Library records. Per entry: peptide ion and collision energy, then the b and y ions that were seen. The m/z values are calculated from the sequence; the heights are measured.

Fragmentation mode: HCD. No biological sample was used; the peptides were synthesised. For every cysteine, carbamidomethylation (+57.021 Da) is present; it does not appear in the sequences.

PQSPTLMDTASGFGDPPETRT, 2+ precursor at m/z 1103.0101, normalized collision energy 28
> 700.362 ... 100 y6
> 313.151 ... 15 b3
> 226.119 ... 13 b2
> 1505.658 ... 7 b15
> 377.214 ... 6 y3
> 1450.645 ... 4 y14
> 1163.533 ... 4 y11
> 1335.618 ... 3 y13
> 870.403 ... 3 b8
> 624.335 ... 3 b6
> 1581.685 ... 3 y15
> 1076.501 ... 3 y10
> 1234.570 ... 3 y12
> 603.310 ... 2 y5
> 755.376 ... 2 b7
> 872.411 ... 2 y8
> 1892.870 ... 2 y18
> 511.251 ... 2 b5
> 946.938 ... 2 y18(2+)
> 1979.901 ... 1 y19
> 1042.487 ... 1 b10
> 971.450 ... 1 b9
> 276.167 ... 1 y2
> 1694.769 ... 1 y16
> 1019.479 ... 1 y9
> 990.454 ... 1 y19(2+)
> 1129.519 ... 1 b11
> 1043.481 ... 1 b20(2+)
> 506.257 ... 1 y4
> 410.203 ... 1 b4
> 815.389 ... 1 y7
> 1333.609 ... 1 b13
> 1186.541 ... 1 b12
> 1390.631 ... 1 b14
> 1795.817 ... 1 y17
> 668.312 ... 1 y13(2+)

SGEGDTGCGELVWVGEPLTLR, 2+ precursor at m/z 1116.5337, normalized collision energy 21
> 785.452 ... 100 y7
> 1070.599 ... 97 y9
> 599.388 ... 63 y5
> 1162.468 ... 60 b12
> 884.520 ... 48 y8
> 1447.616 ... 31 b14
> 1169.668 ... 23 y10
> 1348.547 ... 19 b13
> 1063.400 ... 18 b11
> 1282.752 ... 13 y11
> 175.119 ... 13 y1
> 1633.680 ... 13 b16
> 950.316 ... 12 b10
> 389.251 ... 10 y3
> 728.430 ... 10 y6
> 1468.816 ... 9 y13
> 764.252 ... 9 b8
> 288.203 ... 8 y2
> 446.152 ... 6 b5
> 547.199 ... 6 b6
> 1685.868 ... 5 y15
> 979.986 ... 5 y18(2+)
> 893.961 ... 5 y16(2+)
> 604.221 ... 4 b7
> 1504.637 ... 3 b15
> 1044.507 ... 3 y19(2+)
> 1628.846 ... 3 y14
> 821.273 ... 2 b9
> 1411.794 ... 2 y12
> 274.103 ... 1 b3
> 1073.018 ... 1 y20(2+)
> 502.335 ... 1 y4
> 1944.864 ... 1 b19
> 331.125 ... 1 b4

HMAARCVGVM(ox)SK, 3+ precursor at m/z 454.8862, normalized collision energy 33
> 613.296 ... 100 y11(2+)
> 491.739 ... 90 b9(2+)
> 269.107 ... 87 b2
> 547.776 ... 78 y10(2+)
> 442.205 ... 72 b8(2+)
> 234.145 ... 62 y2
> 147.113 ... 48 y1
> 381.180 ... 21 y3
> 537.270 ... 20 y5
> 565.257 ... 19 b10(2+)
> 364.160 ... 17 b6(2+)
> 883.403 ... 17 b8
> 982.471 ... 14 b9
> 512.257 ... 14 y9(2+)
> 284.145 ... 13 b5(2+)
> 480.249 ... 13 y4
> 413.694 ... 10 b7(2+)
> 340.144 ... 8 b3
> 826.381 ... 3 b7

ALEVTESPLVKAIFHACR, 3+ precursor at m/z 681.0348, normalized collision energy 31
> 814.932 ... 100 y14(2+)
> 185.128 ... 68 b2
> 656.371 ... 54 y11(2+)
> 928.988 ... 50 y16(2+)
> 699.887 ... 50 y12(2+)
> 864.467 ... 48 y15(2+)
> 314.171 ... 47 b3
> 874.435 ... 35 y7
> 1002.530 ... 34 y8
> 690.314 ... 24 y5
> 764.409 ... 23 y13(2+)
> 803.398 ... 16 y6
> 543.246 ... 13 y4
> 1311.735 ... 11 y11
> 1101.599 ... 11 y9
> 501.769 ... 10 y8(2+)
> 406.187 ... 9 y3
> 175.119 ... 8 y1
> 551.303 ... 6 y9(2+)
> 413.239 ... 3 b4
> 1214.683 ... 3 y10
> 1398.767 ... 3 y12
> 335.150 ... 2 y2
> 272.126 ... 2 y4(2+)
> 345.661 ... 2 y5(2+)
> 514.287 ... 2 b5

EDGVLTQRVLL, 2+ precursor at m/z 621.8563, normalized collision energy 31
> 842.546 ... 100 y7
> 729.462 ... 73 y6
> 302.098 ... 25 b3
> 628.414 ... 19 y5
> 245.186 ... 9 y2
> 998.636 ... 9 y9
> 899.458 ... 9 b8
> 500.355 ... 8 y4
> 132.102 ... 8 y1
> 401.167 ... 7 b4
> 998.527 ... 7 b9
> 941.614 ... 6 y8
> 245.077 ... 6 b2
> 1113.663 ... 4 y10

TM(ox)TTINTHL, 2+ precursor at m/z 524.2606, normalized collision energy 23
> 799.431 ... 100 y7
> 249.090 ... 50 b2
> 698.383 ... 23 y6
> 484.251 ... 14 y4
> 597.336 ... 12 y5
> 350.138 ... 11 b3
> 458.713 ... 10 b8(2+)
> 269.161 ... 8 y2
> 473.737 ... 7 y8(2+)
> 370.208 ... 5 y3
> 451.186 ... 4 b4
> 132.102 ... 2 y1

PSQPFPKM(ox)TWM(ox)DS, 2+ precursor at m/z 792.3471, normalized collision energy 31
> 313.151 ... 100 b3
> 1271.543 ... 87 y10
> 1027.422 ... 78 y8
> 557.272 ... 44 b5
> 368.112 ... 41 y3
> 636.275 ... 23 y10(2+)
> 185.092 ... 20 b2
> 410.203 ... 15 b4
> 1216.582 ... 13 b10
> 739.826 ... 12 b12(2+)
> 221.077 ... 12 y2
> 554.192 ... 11 y4
> 1174.491 ... 9 y9
> 802.275 ... 8 y6
> 782.420 ... 7 b7
> 700.305 ... 6 y11(2+)
> 682.312 ... 3 b11(2+)
> 929.455 ... 3 b8
> 514.215 ... 3 y8(2+)
> 587.749 ... 3 y9(2+)
> 930.370 ... 2 y7
> 106.050 ... 1 y1

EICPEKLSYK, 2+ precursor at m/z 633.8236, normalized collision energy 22
> 512.760 ... 100 y8(2+)
> 864.483 ... 71 y7
> 1024.513 ... 30 y8
> 403.165 ... 23 b3
> 569.302 ... 19 y9(2+)
> 243.134 ... 12 b2
> 147.113 ... 9 y1
> 397.208 ... 7 y3
> 638.387 ... 7 y5
> 310.176 ... 6 y2
> 432.745 ... 5 y7(2+)
> 510.292 ... 5 y4
> 1120.534 ... 4 b9
> 870.439 ... 3 b7
> 957.471 ... 3 b8
> 629.260 ... 2 b5
> 767.430 ... 2 y6
> 560.771 ... 1 b9(2+)

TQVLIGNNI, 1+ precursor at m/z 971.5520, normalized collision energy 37
> 230.114 ... 100 b2
> 329.182 ... 66 b3
> 442.266 ... 7 b4
> 246.145 ... 3 y2
> 530.293 ... 1 y5
> 417.209 ... 1 y4
> 555.350 ... 1 b5
> 360.188 ... 1 y3

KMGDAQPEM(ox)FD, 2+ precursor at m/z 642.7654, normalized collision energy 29
> 631.287 ... 100 b6
> 654.244 ... 76 y5
> 281.113 ... 71 y2
> 1004.418 ... 36 b9
> 857.382 ... 35 b8
> 428.149 ... 27 y3
> 503.228 ... 12 b5
> 429.195 ... 12 b8(2+)
> 432.191 ... 11 b4
> 502.712 ... 10 b9(2+)
> 134.045 ... 10 y1
> 260.143 ... 3 b2
> 576.247 ... 3 b10(2+)
> 557.191 ... 3 y4
> 364.673 ... 2 b7(2+)